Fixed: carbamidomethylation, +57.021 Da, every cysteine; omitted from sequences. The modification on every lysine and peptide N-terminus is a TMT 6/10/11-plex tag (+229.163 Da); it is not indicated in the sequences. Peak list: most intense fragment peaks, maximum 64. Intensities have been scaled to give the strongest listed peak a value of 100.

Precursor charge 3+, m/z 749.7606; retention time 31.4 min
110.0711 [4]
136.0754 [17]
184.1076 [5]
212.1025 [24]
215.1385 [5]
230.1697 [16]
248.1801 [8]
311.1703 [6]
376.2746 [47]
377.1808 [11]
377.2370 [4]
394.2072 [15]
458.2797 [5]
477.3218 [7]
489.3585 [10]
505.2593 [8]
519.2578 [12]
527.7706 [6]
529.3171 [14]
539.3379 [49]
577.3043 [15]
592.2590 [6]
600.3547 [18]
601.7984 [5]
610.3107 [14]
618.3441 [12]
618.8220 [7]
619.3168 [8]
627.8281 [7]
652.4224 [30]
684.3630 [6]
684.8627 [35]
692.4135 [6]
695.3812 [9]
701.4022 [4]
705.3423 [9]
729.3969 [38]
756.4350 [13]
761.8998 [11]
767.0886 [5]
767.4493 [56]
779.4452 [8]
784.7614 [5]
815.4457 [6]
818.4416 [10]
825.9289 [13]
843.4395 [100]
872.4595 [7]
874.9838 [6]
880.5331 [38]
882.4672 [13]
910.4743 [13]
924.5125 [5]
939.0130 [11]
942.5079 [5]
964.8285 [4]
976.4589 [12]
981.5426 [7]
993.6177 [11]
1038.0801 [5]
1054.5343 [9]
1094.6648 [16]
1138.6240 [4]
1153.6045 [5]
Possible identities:
1) DIAAENPNVTLIDLYK - 99%
Mods: only the fixed ones; Explained intensity: 58%; Backbone bonds with an ion: 13 of 15; Protein: SGNH hydrolase-type esterase domain-containing protein (CTHT_0024070, G0S548); Location: 162-177
Fragment annotation:
- b6, 843.4395
- y4, 767.4493
- y2, 539.3379
- y1, 376.2746
- y5, 880.5331
- b5, 729.3969
- y3, 652.4224
- NP internal, 212.1025
- b4, 600.3547
- imm Y, 136.0754
- whole tag, 230.1697
- y7, 1094.6648
- b3, 529.3171
- y6, 993.6177
- b8, 1054.5343
- a6, 815.4457
- PNV internal, 311.1703
- b2, 458.2797
- NP-CO internal, 184.1076
- TL internal, 215.1385
- b9, 1153.6045
- a5, 701.4022

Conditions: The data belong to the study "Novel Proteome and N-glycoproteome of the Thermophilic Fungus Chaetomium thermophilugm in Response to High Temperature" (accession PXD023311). The sample is from Thermochaetoides thermophila. Sample conditions: strain: CGMCC 3.17990; material: mycelium; medium: CCM medium; time: 3 days growth; temperature: 30, 50 and 55 °C mixed in one TMT set; fraction: 17. Digestion: trypsin. Instrument and fragmentation method: Q Exactive Plus, HCD.